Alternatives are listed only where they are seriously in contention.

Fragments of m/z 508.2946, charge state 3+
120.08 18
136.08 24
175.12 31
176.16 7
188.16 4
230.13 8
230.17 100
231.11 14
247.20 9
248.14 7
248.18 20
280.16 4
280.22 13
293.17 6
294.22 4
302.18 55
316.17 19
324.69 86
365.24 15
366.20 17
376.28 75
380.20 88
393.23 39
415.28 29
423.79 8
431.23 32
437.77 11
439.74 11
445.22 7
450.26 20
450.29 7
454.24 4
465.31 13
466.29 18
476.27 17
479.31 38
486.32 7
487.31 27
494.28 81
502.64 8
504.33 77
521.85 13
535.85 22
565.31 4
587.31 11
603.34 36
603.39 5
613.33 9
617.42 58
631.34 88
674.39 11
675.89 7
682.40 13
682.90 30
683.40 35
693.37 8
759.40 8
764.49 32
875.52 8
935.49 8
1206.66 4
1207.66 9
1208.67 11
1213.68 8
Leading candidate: (+229.16)-YTHQFLQK(+229.16)
Est. probability: 90%
Chemical formula: C66[13C]8H113N15[15N]2O17
Intensity explained: 56%
Backbone bonds with an ion: 7 of 7
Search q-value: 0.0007
Protein: Inositol 1,4,5-trisphosphate-gated calcium channel ITPR3 (ITPR3, Q14573)
Position in protein: 1227-1234
Species: Homo sapiens
Precursor neutral mass: 1521.862 Da
Order not shown by the fragments: none
Assignments:
120.08 18 Imm-F
136.08 24 Imm-Y
175.12 31 unknown
176.16 7 unknown
188.16 4 unknown
230.13 8 unknown
230.17 100 cleaved tag
231.11 14 unknown
247.20 9 unknown
248.14 7 unknown
248.18 20 unknown
280.16 4 unknown
280.22 13 unknown
293.17 6 unknown
294.22 4 unknown
302.18 55 unknown
316.17 19 b3++
324.69 86 unknown
365.24 15 a1+
366.20 17 unknown
376.28 75 y1+
380.20 88 b4++
393.23 39 b1+
415.28 29 unknown
423.79 8 unknown
431.23 32 unknown
437.77 11 unknown
439.74 11 unknown
445.22 7 b5-NH3++
450.26 20 unknown
450.29 7 unknown
454.24 4 unknown
465.31 13 unknown
466.29 18 a2+
476.27 17 b2-H2O+
479.31 38 unknown
486.32 7 y2-H2O+
487.31 27 y2-NH3+
494.28 81 b2+
502.64 8 unknown
504.33 77 y2+
521.85 13 unknown
535.85 22 unknown
565.31 4 b7-H2O++
587.31 11 unknown
603.34 36 a3+
603.39 5 unknown
613.33 9 b3-H2O+
617.42 58 y3+
631.34 88 b3+
674.39 11 unknown
675.89 7 unknown
682.40 13 unknown
682.90 30 unknown
683.40 35 unknown
693.37 8 unknown
759.40 8 b4+
764.49 32 y4+
875.52 8 y5-NH3+
935.49 8 unknown
1206.66 4 unknown
1207.66 9 unknown
1208.67 11 unknown
1213.68 8 unknown

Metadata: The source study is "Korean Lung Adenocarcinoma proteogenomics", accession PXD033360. This one is from Homo sapiens. Conditions of this sample: material: lung tissue; clinical group: never-smoker lung adenocarcinoma without EGFR or ALK alteration; extract: tryptic peptides, high-pH reversed-phase fraction, global proteome; fraction: 18. Digestion of the proteins employed trypsin. Spectra were recorded on Q Exactive using HCD fragmentation.